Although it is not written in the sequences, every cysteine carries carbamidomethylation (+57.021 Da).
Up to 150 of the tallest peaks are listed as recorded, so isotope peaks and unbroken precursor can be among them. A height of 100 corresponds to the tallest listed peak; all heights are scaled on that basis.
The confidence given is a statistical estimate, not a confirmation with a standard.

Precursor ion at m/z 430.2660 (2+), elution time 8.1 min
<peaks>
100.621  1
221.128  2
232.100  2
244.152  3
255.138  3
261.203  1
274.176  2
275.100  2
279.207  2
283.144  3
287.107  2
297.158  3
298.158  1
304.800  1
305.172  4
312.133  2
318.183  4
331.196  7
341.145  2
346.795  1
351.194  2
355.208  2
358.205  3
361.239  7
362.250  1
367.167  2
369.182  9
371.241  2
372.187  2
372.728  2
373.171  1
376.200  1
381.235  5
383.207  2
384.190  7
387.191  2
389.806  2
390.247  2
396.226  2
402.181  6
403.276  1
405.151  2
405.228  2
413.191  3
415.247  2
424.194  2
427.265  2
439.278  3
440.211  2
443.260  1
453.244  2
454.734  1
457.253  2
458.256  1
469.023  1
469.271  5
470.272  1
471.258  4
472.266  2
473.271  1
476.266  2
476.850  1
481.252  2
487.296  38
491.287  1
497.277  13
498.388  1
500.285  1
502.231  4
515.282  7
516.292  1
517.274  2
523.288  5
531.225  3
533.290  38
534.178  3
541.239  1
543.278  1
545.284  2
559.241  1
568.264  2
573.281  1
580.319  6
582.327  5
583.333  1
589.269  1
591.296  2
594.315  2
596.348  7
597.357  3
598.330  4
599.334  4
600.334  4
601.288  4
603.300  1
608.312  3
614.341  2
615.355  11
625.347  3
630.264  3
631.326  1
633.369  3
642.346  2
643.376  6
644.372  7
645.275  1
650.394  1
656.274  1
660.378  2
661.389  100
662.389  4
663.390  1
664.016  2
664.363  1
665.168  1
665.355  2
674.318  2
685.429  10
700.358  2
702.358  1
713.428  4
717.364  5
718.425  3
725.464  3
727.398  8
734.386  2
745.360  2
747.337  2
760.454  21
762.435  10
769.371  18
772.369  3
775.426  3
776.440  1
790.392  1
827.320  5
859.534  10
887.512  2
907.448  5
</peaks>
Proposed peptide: VVKGDTIK
Reliability: 99%
Modified residues: none
Calculated mass: 858.5175 Da
Precursor mass error: -0.0 ppm
Intensity explained: 36%
Cleavages seen: 7 of 7
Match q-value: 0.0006
Precursor neutral mass: 858.517 Da
Residues whose order the peaks leave open: none
Ions assigned:
661.389 y(6)+
533.290 y(5)+
760.454 y(7)+
361.239 y(3)+
515.282 y(5)-H2O+
331.196 y(6)++
644.372 y(6)-NH3+
643.376 y(6)-H2O+
582.327 b(6)-H2O+
600.334 b(6)+
662.389 y(6)+ iso1
713.428 b(7)+
476.266 y(4)+
458.256 y(4)-H2O+
663.390 y(6)+ iso2
583.333 b(6)-H2O+ iso1

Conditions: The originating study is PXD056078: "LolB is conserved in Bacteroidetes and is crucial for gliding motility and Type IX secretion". This sample is of Flavobacterium johnsoniae origin. Proteins were cut into peptides with trypsin. Mass spectrometer: timsTOF Pro.